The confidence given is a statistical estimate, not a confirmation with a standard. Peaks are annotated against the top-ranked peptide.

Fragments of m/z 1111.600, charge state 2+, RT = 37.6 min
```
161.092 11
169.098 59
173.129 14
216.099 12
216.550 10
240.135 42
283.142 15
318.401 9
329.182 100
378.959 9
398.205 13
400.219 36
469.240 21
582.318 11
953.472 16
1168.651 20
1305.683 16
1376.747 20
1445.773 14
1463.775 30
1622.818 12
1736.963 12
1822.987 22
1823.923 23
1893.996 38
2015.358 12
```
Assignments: y2+ +AA (161.09), y4+ +PA (329.18), y5+ +A (400.22), b11+ (1168.65), b13+ +HA (1376.75), b14+ +S (1463.78), b17+ +PYV (1822.99), b18+ +A (1894.00), b4-H2O+ (398.21), b5-H2O+ (469.24), b6-H2O+ (582.32), b14-H2O+ (1445.77), a2+ (173.13), int. AP (169.10), int. NT (216.10), int. APA (240.14)
Possible peptides:
1. TVNTALEIVNLHASPYVAPAAA | fairly high, 90%
Monoisotopic mass: 2221.1743 Da; Share of listed intensity explained: 78%; Bond coverage: 6 of 21; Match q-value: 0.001; Residues whose order the peaks leave open: T1-L11, H12-A13, P15-V17, P19-A20

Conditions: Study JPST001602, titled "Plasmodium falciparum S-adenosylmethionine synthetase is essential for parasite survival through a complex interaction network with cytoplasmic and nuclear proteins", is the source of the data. Recorded for this sample: organism: Plasmodium falciparum; strain: NF54; extract: streptavidin pull-down of biotinylated proteins; method: nanoLC-MS/MS Orbitrap Exploris 480 DDA positive mode. Proteolytic enzyme: trypsin. Which fragmentation method? HCD.